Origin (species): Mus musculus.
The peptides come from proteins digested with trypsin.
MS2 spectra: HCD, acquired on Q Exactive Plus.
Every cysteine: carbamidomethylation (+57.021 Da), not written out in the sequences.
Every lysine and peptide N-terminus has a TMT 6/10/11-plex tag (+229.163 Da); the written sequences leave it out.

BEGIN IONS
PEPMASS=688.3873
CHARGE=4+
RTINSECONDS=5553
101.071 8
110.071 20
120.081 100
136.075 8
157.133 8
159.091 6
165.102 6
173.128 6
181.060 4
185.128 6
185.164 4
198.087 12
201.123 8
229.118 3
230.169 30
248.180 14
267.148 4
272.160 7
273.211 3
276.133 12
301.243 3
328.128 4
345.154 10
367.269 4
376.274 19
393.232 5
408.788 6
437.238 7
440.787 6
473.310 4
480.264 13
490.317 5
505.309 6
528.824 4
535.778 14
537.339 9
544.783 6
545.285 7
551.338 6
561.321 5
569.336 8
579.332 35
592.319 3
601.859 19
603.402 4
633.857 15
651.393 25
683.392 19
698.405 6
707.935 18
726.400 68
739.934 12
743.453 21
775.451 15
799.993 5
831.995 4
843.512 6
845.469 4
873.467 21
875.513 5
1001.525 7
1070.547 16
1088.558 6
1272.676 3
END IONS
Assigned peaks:
imm F 120.081
b4 726.400
b3 579.332
tag ion 230.169
y7-CH4SO 2+ 651.393
y9-CH4SO 2+ 743.453
b5 873.467
y7 2+ 683.392
y1 376.274
y6-CH4SO 2+ 601.859
y8-CH4SO 2+ 707.935
b7-H2O 1070.547
y6 2+ 633.857
y9 2+ 775.451
b2 480.264
int. FQ 276.133
y8 2+ 739.934
y5-CH4SO 2+ 537.339
imm Y 136.075
int. SL 201.123
int. LA-CO 157.133
y5 2+ 569.336
imm Q 101.071
b6 1001.525
int. SLA 272.160
y3-CH4SO 2+ 408.788
int. LA 185.128
a3 551.338
b7 1088.558
int. SL-CO 173.128
y4 2+ 505.309
y11-CH4SO 2+ 843.512
a4 698.405
y3 2+ 440.787
b1 393.232
b3-H2O 561.321
y11 2+ 875.513
y10-CH4SO 2+ 799.993
y4-CH4SO 2+ 473.310
y2 2+ 367.269
a5 845.469
y10 2+ 831.995
int. VE 229.118
b9 1272.676
Proposed peptide: YSVFFQSLAIVEQEM[+15.9949]KK
Match probability: 99%
Monoisotopic mass: 2749.5333 Da | Organism: Mus musculus | Order taken from the database: none